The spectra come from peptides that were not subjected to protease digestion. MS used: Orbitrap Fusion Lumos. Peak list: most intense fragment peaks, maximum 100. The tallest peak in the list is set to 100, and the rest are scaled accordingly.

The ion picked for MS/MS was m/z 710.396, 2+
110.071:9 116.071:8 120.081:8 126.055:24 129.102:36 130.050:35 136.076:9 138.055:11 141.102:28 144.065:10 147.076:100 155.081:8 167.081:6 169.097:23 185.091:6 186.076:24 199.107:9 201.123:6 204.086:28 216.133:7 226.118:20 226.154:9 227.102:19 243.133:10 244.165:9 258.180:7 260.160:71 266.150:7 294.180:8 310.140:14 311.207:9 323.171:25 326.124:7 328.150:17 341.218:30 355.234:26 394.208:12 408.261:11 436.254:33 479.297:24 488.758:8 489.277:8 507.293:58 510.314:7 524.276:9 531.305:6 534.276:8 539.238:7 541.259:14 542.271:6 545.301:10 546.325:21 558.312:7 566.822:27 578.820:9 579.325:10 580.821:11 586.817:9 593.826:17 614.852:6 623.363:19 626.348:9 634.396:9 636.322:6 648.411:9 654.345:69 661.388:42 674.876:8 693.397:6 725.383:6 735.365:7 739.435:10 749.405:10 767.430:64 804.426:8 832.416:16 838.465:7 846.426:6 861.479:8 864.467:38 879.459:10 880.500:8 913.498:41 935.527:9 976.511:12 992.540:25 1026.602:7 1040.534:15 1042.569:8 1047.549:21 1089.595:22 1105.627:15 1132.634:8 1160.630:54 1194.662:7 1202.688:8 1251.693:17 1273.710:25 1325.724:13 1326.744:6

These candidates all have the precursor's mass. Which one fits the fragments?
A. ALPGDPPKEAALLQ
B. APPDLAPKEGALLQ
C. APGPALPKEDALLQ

Select C (APGPALPKEDALLQ).

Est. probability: 99%
Ions assigned:
- y1 +Q, 147.076
- y2 +L, 260.160
- y8, 913.498
- y11 +PAL, 1194.662
- y12 +G, 1251.693
- y12++, 626.348
- y13++ +P, 674.876
- b2 +AP, 169.097
- b3 +G, 226.118
- b4 +P, 323.171
- b5 +A, 394.208
- b6 +L, 507.293
- b9 +PKE, 861.479
- b10 +D, 976.511
- b10++, 488.758
- b11 +A, 1047.549
- b11++, 524.276
- b12 +L, 1160.630
- b12++, 580.821
- b13 +L, 1273.710
- y1-NH3, 130.050
- y2-NH3, 243.133
- y3-H2O, 355.234
- b6-H2O, 489.277
- a2, 141.102
- a6, 479.297
- a12, 1132.634
- internal-PGPAL, 436.254
- internal-PKEDA, 541.259
- internal-PKEDAL, 654.345